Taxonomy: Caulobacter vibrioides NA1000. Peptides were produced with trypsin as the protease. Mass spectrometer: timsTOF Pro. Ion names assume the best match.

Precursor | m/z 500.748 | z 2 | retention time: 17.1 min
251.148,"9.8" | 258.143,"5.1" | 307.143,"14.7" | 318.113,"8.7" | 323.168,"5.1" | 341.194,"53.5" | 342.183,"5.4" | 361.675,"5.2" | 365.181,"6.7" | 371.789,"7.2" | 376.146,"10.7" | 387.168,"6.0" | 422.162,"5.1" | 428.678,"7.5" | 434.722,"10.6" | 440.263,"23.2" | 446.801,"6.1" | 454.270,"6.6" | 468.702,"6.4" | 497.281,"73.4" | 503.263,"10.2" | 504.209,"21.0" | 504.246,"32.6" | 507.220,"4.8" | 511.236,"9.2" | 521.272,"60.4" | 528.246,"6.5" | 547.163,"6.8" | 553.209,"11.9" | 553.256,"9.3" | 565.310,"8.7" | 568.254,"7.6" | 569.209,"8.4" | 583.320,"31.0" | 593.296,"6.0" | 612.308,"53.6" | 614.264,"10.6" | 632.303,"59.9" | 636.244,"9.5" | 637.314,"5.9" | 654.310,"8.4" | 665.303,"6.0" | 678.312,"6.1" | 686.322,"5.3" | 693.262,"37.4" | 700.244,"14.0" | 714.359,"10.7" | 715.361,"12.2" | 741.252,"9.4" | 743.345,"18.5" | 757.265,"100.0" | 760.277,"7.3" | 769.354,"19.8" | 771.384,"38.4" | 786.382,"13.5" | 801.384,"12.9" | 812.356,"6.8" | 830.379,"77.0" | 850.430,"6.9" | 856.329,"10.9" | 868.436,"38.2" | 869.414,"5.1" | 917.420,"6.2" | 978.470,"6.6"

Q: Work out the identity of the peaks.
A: y4 = 440.26; y5 = 497.28; y6 = 612.31; y7 = 743.35; y8 = 830.38; b3 = 258.14; b5 = 504.21; GPPA internal = 323.17

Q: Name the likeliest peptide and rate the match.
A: AVSMDGPPAR, probability 0.99
Probably mixed in: KPDYQPGMELHGK (3+, m/z 500.58): y3 = 341.19; b4 = 504.25; y5 = 583.32; b5 = 632.30; y6 = 714.36; y8 = 868.44; b8 = 917.42